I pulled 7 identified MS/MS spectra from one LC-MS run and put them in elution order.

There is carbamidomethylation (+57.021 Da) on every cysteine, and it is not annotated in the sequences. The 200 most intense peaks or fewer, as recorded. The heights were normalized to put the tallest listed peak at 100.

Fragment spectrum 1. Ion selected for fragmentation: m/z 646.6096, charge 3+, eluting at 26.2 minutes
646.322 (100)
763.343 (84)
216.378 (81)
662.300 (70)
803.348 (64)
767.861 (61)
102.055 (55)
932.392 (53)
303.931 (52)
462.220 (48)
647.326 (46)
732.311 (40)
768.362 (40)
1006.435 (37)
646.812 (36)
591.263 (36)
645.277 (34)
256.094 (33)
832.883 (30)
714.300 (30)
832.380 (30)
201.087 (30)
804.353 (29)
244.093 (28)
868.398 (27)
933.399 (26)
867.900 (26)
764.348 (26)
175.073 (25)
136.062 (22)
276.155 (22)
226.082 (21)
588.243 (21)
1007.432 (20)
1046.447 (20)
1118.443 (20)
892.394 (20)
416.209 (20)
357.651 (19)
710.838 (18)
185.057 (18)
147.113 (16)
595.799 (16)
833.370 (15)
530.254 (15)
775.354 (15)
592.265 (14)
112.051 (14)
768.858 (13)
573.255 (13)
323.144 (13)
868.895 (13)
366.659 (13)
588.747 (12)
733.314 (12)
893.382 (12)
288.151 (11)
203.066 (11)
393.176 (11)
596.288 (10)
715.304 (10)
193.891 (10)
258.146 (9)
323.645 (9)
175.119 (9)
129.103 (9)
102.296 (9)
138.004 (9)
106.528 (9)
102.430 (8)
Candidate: RMQNDSAENETAEGEEK, 99%
Share of listed intensity explained: 58% | Taxon: Mus musculus | Neutral mass: 1936.807 Da
Peak annotations:
- 102.055: imm. E
- 129.103: y1-H2O
- 147.113: y1
- 175.073: int DS-CO
- 185.057: int DS-H2O
- 201.087: int AE
- 203.066: int DS
- 226.082: int EN-H2O
- 244.093: int EN
- 258.146: y2-H2O
- 276.155: y2
- 288.151: b2
- 323.144: b5++
- 323.645: b5++ M+1
- 357.651: b6-H2O++
- 366.659: b6++
- 393.176: b7-H2O++
- 416.209: b3
- 462.220: y4
- 530.254: b4
- 573.255: y5-H2O
- 588.243: b10++
- 588.747: b10++ M+1
- 591.263: y5
- 592.265: y5 M+1
- 662.300: y6
- 714.300: b6-H2O
- 715.304: b6-H2O M+1
- 732.311: b6
- 733.314: b6 M+1
- 763.343: y7
- 764.348: y7 M+1
- 775.354: a7
- 803.348: b7
- 804.353: b7 M+1
- 892.394: y8
- 932.392: b8
- 933.399: b8 M+1
- 1006.435: y9
- 1007.432: y9 M+1
- 1046.447: b9
- 1118.443: y10-NH3

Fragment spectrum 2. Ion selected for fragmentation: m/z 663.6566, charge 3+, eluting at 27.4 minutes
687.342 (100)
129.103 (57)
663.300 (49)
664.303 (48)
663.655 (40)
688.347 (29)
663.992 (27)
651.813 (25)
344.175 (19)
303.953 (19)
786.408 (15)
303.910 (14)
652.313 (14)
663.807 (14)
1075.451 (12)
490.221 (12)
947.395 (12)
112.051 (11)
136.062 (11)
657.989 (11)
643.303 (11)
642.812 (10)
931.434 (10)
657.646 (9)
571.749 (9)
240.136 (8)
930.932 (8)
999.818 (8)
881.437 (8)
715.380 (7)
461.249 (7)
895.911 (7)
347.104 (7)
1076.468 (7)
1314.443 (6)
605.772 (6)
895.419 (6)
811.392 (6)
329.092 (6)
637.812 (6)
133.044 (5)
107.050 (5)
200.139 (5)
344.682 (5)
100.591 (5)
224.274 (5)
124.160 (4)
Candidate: KATEEDGSEQKVPEATNR, 90%
Share of listed intensity explained: 49% | Taxon: Mus musculus | Neutral mass: 1987.948 Da
Peak annotations:
- 200.139: b2
- 344.175: y6++
- 461.249: y4
- 642.812: b12-H2O++
- 643.303: b12-NH3++
- 651.813: b12++
- 652.313: b12++ M+1
- 657.646: precursor-H2O+++
- 663.655: precursor+++
- 663.992: precursor+++ M+1
- 687.342: y6
- 688.347: y6 M+1
- 786.408: y7
- 895.419: y16++
- 930.932: y17++
- 931.434: y17++ M+1
- 947.395: b9
- 1075.451: b10

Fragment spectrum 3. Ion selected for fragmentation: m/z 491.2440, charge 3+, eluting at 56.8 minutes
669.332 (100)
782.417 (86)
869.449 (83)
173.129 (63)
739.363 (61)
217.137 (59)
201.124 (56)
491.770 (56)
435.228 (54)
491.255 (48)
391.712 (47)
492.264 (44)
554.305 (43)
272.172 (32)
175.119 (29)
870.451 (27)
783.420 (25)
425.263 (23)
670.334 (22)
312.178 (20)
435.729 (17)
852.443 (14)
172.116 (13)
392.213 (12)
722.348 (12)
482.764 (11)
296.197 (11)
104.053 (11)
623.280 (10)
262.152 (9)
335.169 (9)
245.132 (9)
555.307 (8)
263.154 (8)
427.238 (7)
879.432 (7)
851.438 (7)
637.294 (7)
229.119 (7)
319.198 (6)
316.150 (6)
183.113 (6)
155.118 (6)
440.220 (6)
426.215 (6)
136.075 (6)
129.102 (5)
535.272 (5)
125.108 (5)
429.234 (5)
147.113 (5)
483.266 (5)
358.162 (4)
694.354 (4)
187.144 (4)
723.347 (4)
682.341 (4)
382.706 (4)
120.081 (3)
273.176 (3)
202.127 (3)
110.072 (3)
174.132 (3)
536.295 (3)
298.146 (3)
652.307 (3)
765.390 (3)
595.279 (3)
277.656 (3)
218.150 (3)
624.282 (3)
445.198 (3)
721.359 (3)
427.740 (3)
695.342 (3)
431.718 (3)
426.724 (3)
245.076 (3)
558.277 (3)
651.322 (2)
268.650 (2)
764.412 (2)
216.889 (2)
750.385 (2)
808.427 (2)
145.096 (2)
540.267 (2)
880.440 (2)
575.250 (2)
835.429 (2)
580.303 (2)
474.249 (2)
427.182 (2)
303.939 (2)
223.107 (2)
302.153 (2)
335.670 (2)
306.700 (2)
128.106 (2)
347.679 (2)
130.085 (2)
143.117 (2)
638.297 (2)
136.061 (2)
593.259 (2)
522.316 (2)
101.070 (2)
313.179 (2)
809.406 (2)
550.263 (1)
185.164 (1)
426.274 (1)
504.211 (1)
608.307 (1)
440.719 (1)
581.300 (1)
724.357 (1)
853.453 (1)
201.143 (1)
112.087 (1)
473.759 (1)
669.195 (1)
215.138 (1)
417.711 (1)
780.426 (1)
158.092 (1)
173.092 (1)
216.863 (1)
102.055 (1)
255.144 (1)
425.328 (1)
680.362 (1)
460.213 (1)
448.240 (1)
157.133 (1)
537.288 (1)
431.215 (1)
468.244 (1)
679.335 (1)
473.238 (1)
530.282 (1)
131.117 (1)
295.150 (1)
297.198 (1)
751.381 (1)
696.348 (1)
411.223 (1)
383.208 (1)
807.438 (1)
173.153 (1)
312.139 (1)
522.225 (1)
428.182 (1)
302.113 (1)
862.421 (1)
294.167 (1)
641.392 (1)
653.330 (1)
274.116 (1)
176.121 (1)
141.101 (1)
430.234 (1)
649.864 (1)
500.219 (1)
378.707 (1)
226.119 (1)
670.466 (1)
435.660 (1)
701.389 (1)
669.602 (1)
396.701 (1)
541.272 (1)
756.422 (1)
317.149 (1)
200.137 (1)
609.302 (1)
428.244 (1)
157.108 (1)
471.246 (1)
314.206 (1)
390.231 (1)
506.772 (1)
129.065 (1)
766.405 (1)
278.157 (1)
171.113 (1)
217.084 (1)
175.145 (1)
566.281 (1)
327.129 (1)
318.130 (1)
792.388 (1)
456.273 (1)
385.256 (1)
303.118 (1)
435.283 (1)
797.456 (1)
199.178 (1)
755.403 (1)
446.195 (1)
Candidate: SRESYVLSYDPR, 90%
Share of listed intensity explained: 9% | Taxon: Mus musculus | Neutral mass: 1470.710 Da
Peak annotations:
- 102.055: imm. E
- 112.087: imm. R-NH3
- 136.075: imm. Y
- 157.108: y1-H2O
- 158.092: y1-NH3
- 175.119: y1
- 176.121: y1 M+1
- 255.144: y2-NH3
- 272.172: y2
- 273.176: y2 M+1
- 460.213: b4
- 550.263: y4
- 623.280: b5
- 624.282: b5 M+1
- 637.294: y5
- 638.297: y5 M+1
- 694.354: a6
- 722.348: b6
- 723.347: b6 M+1
- 724.357: b6 M+2
- 750.385: y6
- 807.438: a7
- 835.429: b7
Probable co-eluting peptide: LSLDELHR, charge 2, m/z 491.77; its peaks: b2 201.124, y2 312.178, b3 314.206, y3 425.263, b4 429.234, y4 554.305, b5 558.277, y5 669.332, y6 782.417, b7 808.427, y7 869.449

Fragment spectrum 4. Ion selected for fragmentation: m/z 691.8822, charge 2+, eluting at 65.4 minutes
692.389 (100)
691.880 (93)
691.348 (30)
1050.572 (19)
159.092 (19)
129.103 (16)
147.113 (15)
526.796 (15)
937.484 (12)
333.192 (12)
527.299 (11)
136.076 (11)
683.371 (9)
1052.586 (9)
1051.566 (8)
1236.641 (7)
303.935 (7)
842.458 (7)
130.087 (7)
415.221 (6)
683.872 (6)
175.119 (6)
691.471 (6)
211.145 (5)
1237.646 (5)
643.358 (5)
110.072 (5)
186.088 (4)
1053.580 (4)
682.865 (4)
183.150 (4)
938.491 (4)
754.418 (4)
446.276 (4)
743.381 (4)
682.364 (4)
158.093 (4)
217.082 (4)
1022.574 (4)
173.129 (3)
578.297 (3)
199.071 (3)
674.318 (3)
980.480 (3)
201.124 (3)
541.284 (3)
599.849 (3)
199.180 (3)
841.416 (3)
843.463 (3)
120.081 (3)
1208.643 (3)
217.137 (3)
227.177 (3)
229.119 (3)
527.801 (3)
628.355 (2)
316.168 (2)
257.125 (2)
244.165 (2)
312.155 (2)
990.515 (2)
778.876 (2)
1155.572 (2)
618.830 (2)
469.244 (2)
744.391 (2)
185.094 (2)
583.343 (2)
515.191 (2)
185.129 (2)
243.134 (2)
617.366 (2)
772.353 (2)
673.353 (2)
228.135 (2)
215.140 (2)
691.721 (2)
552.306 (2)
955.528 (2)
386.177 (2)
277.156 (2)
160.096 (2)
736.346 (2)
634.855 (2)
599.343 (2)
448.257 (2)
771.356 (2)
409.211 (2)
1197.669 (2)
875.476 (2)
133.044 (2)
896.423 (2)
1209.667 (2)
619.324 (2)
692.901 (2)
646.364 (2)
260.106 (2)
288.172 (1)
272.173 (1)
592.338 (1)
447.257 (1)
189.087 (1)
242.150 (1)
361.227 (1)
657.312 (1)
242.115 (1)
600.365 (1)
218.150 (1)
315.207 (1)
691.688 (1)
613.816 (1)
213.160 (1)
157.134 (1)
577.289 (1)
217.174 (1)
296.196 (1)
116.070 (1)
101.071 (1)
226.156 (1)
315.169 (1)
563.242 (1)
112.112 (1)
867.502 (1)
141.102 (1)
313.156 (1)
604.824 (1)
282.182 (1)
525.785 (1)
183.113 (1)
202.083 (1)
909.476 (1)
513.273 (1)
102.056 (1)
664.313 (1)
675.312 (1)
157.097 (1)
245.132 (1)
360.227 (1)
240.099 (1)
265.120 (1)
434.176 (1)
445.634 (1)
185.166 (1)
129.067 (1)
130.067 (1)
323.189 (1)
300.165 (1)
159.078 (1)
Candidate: NAAQRPLGELWK, 99%
Share of listed intensity explained: 39% | Taxon: Mus musculus | Neutral mass: 1381.750 Da
Peak annotations:
- 101.071: imm. Q
- 102.056: imm. E
- 129.103: y1-H2O
- 130.087: y1-NH3
- 147.113: y1
- 158.093: a2
- 159.092: imm. W
- 160.096: imm. W M+1
- 186.088: b2
- 240.099: b3-NH3
- 257.125: b3
- 316.168: y2-NH3
- 333.192: y2
- 446.276: y3
- 469.244: b9++
- 525.785: b10++
- 541.284: b5
- 599.343: y10++
- 618.830: b11++
- 634.855: y11++
- 682.865: precursor-H2O++
- 683.371: precursor-NH3++
- 683.872: precursor-NH3++ M+1
- 691.880: precursor++
- 937.484: b9
- 938.491: b9 M+1
- 1022.574: a10
- 1050.572: b10
- 1197.669: y10
- 1236.641: b11
- 1237.646: b11 M+1

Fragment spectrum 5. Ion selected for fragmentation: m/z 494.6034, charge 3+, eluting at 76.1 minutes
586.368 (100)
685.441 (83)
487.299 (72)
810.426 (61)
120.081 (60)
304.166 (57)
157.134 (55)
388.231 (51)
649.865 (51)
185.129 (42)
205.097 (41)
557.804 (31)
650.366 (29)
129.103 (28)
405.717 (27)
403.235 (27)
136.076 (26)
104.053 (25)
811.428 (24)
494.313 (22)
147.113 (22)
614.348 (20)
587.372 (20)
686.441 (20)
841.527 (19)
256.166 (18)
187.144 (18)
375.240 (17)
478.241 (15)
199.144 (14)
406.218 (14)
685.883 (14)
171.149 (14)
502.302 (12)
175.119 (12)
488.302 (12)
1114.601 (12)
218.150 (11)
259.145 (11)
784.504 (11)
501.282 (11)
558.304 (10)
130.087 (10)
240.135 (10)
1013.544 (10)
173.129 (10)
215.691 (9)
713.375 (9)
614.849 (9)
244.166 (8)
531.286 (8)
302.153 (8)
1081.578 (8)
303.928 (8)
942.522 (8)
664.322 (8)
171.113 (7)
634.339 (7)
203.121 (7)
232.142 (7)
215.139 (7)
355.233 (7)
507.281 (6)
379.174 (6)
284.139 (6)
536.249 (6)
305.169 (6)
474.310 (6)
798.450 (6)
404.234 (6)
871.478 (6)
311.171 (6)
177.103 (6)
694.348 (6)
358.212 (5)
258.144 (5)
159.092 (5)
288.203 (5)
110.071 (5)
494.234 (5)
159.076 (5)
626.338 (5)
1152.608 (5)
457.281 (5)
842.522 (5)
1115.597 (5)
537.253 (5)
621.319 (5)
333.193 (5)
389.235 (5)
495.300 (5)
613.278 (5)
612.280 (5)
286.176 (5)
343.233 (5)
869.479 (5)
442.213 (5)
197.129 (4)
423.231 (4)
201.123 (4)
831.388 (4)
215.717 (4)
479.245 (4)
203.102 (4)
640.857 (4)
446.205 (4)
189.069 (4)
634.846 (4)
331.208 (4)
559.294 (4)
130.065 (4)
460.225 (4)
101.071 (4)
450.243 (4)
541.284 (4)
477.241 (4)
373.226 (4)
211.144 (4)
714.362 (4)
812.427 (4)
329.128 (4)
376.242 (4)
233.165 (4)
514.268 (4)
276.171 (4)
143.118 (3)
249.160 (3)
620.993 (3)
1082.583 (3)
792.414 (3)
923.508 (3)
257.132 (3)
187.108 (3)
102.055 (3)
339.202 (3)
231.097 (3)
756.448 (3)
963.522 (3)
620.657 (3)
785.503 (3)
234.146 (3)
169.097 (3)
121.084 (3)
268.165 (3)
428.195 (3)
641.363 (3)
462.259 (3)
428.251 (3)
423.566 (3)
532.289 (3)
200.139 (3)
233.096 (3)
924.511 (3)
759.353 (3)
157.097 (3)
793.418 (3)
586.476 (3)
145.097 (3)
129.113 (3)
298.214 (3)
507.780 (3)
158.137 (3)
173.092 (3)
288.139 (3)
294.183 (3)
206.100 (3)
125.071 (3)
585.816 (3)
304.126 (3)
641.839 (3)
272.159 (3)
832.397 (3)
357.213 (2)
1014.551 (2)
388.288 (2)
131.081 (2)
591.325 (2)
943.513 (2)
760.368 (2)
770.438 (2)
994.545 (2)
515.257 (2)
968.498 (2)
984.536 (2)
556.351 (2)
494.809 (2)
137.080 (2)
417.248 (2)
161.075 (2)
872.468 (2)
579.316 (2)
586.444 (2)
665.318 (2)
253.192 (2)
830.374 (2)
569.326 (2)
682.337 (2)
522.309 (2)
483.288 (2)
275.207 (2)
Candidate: LGMVSAIPSGHVWK, 90%
Share of listed intensity explained: 16% | Taxon: Mus musculus | Neutral mass: 1480.788 Da
Peak annotations:
- 104.053: imm. M
- 110.071: imm. H
- 129.103: y1-H2O
- 130.087: y1-NH3
- 143.118: a2
- 147.113: y1
- 159.092: imm. W
- 171.113: b2
- 302.153: b3
- 333.193: y2
- 405.717: y7++
- 406.218: y7++ M+1
- 462.259: y8++
- 559.294: b6
- 569.326: y4
- 626.338: y5
- 713.375: y6
- 792.414: y7-H2O
- 793.418: y7-H2O M+1
- 810.426: y7
- 811.428: y7 M+1
- 812.427: y7 M+2
- 923.508: y8
- 924.511: y8 M+1
- 994.545: y9
- 1081.578: y10
- 1082.583: y10 M+1
Probable co-eluting peptide: FGVVVVGVGR, charge 2, m/z 494.80; its peaks: y1 175.119, b2 205.097, y2 232.142, b3 304.166, y3 331.208, y4 388.231, b4 403.235, y5 487.299, b5 502.302, y6 586.368, y7 685.441, y8 784.504, y9 841.527

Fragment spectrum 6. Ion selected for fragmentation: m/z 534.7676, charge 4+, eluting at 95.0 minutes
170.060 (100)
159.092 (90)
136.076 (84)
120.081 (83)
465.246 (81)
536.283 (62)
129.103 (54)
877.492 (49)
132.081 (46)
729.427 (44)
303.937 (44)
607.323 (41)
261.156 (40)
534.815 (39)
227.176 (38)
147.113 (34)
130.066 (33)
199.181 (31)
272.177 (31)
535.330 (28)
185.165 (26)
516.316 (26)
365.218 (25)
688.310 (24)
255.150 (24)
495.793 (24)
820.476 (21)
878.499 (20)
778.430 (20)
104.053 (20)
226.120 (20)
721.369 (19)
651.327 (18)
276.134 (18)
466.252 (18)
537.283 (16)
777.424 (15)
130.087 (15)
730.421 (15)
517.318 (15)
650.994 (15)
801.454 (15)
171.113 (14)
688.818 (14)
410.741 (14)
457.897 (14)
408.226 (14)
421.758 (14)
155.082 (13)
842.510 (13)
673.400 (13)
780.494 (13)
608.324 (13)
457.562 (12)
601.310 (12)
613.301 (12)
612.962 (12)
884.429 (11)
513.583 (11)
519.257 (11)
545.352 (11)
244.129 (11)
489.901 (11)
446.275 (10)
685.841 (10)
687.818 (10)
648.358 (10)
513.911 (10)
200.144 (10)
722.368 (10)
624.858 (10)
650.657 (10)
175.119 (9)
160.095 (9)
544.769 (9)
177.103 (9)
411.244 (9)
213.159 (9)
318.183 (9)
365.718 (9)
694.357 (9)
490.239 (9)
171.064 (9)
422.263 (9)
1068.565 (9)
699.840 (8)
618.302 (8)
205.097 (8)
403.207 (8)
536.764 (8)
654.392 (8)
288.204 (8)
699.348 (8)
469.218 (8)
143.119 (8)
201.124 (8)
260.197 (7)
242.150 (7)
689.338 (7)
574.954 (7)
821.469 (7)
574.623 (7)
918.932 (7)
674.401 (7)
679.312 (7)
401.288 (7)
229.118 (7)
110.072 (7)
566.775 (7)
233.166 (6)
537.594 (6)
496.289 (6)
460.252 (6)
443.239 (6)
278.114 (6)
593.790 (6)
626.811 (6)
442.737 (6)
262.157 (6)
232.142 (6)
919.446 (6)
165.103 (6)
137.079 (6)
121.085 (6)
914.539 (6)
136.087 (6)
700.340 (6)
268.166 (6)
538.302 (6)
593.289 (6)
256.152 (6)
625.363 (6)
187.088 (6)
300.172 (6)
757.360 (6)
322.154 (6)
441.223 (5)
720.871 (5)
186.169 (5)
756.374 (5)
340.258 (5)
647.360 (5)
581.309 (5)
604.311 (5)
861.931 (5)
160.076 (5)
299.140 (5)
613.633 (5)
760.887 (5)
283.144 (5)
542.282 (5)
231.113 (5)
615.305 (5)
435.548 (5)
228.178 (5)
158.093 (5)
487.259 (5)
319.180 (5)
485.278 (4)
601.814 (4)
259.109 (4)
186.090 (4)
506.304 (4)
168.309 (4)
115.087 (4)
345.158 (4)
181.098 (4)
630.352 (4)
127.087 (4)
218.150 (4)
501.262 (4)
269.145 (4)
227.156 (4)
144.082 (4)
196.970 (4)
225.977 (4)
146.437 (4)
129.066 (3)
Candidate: WLDGFRKWYYNAAGFNK, 99%
Share of listed intensity explained: 35% | Taxon: Mus musculus | Neutral mass: 2135.041 Da
Peak annotations:
- 120.081: imm. F
- 121.085: imm. F M+1
- 129.103: y1-H2O
- 130.087: y1-NH3
- 136.076: imm. Y
- 137.079: imm. Y M+1
- 147.113: y1
- 159.092: imm. W
- 160.095: imm. W M+1
- 244.129: y2-NH3
- 261.156: y2
- 262.157: y2 M+1
- 272.177: a2
- 276.134: int AGF
- 300.172: b2
- 408.226: y3
- 443.239: b7-H2O++
- 465.246: y4
- 466.252: y4 M+1
- 519.257: y5-NH3
- 536.764: b8-NH3++
- 574.623: y14+++
- 574.954: y14+++ M+1
- 607.323: y6
- 608.324: y6 M+1
- 612.962: y15+++
- 613.301: y15+++ M+1
- 613.633: y15+++ M+2
- 618.302: b9-NH3++
- 626.811: b9++
- 650.657: y16+++
- 650.994: y16+++ M+1
- 651.327: y16+++ M+2
- 699.348: b10-H2O++
- 699.840: b10-NH3++
- 700.340: b10-NH3++ M+1
- 721.369: y7
- 722.368: y7 M+1
- 756.374: b11-H2O++
- 884.429: y8
- 918.932: y15++

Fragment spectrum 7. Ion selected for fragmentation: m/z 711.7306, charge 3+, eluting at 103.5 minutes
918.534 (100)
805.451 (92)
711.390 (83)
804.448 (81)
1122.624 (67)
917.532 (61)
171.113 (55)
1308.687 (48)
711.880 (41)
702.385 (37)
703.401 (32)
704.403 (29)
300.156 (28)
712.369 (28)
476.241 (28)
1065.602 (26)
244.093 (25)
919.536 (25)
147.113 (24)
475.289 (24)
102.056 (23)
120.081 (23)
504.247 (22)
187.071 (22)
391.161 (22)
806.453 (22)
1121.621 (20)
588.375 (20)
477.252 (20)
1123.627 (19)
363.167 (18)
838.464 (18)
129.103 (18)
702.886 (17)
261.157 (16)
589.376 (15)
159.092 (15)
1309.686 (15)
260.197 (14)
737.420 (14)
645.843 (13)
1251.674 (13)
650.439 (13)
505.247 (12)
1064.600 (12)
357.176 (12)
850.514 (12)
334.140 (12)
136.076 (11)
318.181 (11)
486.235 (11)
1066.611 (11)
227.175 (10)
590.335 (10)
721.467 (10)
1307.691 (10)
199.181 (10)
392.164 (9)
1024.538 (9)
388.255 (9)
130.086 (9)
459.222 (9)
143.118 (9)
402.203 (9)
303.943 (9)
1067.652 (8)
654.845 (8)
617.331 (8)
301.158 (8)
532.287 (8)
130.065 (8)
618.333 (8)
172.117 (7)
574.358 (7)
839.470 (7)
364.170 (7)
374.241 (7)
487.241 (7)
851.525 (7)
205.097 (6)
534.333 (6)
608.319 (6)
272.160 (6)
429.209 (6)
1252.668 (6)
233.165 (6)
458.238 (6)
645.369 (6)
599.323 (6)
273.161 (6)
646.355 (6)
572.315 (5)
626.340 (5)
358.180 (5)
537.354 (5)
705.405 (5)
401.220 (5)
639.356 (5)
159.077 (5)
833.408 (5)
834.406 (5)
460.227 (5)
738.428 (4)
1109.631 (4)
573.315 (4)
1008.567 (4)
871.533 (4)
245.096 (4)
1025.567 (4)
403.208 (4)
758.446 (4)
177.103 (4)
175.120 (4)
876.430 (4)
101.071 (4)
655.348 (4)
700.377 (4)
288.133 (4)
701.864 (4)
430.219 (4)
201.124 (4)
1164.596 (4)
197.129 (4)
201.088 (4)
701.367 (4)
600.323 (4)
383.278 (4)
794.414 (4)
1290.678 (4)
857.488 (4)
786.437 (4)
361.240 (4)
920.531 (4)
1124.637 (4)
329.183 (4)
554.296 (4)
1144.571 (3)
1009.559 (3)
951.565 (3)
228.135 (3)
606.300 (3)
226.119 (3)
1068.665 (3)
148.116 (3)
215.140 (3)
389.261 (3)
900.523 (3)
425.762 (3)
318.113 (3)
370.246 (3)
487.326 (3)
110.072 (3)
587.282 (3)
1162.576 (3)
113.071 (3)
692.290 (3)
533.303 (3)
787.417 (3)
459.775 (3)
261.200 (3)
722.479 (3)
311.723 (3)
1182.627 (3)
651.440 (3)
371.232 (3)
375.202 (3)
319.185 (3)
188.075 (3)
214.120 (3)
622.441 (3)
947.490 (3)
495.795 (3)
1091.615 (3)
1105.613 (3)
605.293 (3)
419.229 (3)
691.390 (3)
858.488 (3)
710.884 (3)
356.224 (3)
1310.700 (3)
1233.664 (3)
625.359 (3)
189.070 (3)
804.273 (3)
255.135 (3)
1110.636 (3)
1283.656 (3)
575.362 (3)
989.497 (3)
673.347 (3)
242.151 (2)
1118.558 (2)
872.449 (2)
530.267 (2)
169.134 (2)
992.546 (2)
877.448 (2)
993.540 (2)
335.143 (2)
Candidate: LRIPGIAETGTWTYSLLNK, 90%
Share of listed intensity explained: 14% | Taxon: Mus musculus | Neutral mass: 2132.170 Da
Peak annotations:
- 102.056: imm. E
- 129.103: y1-H2O
- 130.086: y1-NH3
- 136.076: imm. Y
- 147.113: y1
- 148.116: y1 M+1
- 159.092: imm. W
- 261.157: y2
- 361.240: b7++
- 374.241: y3
- 383.278: b3
- 425.762: b8++
- 487.326: y4
- 495.795: b10-H2O++
- 537.354: b5
- 554.296: y9-H2O++
- 574.358: y5
- 575.362: y5 M+1
- 622.441: a6
- 639.356: b12-H2O++
- 650.439: b6
- 651.440: b6 M+1
- 721.467: b7
- 737.420: y6
- 738.428: y6 M+1
- 838.464: y7
- 839.470: y7 M+1
- 850.514: b8
- 851.525: b8 M+1
- 951.565: b9
- 1024.538: y8
- 1091.615: b11-H2O
- 1109.631: b11
- 1110.636: b11 M+1
- 1164.596: y10-H2O
- 1182.627: y10
- 1283.656: y11
Probable co-eluting peptide: IGEGFLTDLSQLK, charge 2, m/z 710.89; its peaks: b2 171.113, y2 260.197, b3 300.156, b4 357.176, y3 388.255, y4 475.289, b5 504.247, y5 588.375, b6 617.331, y6 703.401, y7 804.448, b8 833.408, y8 917.532, y9 1064.600, y10 1121.621, y12 1307.691

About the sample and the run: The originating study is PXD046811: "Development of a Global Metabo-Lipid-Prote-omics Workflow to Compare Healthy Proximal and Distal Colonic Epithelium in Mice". The sample derives from Mus musculus. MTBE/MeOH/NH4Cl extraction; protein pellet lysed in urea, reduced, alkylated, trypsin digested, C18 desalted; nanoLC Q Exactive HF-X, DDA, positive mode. Conditions of this sample: genotype: wild type; health: healthy. The protease used was trypsin. The instrument was Q Exactive HF-X, and the fragmentation method was HCD.